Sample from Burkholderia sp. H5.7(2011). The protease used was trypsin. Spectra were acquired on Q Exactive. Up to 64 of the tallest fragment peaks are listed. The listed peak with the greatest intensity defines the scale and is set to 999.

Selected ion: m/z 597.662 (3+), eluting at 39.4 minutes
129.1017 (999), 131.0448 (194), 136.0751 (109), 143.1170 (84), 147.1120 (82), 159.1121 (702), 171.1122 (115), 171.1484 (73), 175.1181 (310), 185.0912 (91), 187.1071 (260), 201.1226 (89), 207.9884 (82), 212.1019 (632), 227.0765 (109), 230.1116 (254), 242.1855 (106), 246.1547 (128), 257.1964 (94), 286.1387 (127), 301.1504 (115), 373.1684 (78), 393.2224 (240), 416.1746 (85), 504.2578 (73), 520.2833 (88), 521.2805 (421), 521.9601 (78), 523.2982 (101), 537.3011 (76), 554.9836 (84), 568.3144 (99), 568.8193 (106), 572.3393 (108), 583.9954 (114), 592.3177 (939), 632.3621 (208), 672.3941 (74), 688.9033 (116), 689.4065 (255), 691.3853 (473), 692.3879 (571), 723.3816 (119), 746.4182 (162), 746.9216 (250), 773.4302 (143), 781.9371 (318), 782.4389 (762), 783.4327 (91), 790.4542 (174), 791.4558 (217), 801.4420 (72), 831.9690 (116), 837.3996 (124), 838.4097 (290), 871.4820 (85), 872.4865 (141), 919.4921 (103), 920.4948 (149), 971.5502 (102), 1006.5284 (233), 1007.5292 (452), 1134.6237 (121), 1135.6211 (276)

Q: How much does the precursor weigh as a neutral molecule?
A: The calculation (m/z − 1.00728) × 3 returns 1789.964 Da.

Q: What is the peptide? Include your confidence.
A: (+43.01)-SVADIKKSEVVAQFAR [probable, 90%]

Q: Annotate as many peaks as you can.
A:
- 592.3177: y5
- 212.1019: b2-H2O
- 691.3853: y6
- 521.2805: y4
- 175.1181: y1
- 230.1116: b2
- 393.2224: y3
- 1006.5284: y9
- 131.0448: b1
- 790.4542: y7
- 872.4865: b8
- 246.1547: y2
- 286.1387: internal VAD
- 1134.6237: y10
- 301.1504: b3
- 919.4921: y8
- 416.1746: b4
- 504.2578: y4-NH3

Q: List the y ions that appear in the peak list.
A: y1, y2, y3, y4, y5, y6, y7, y8, y9 and y10.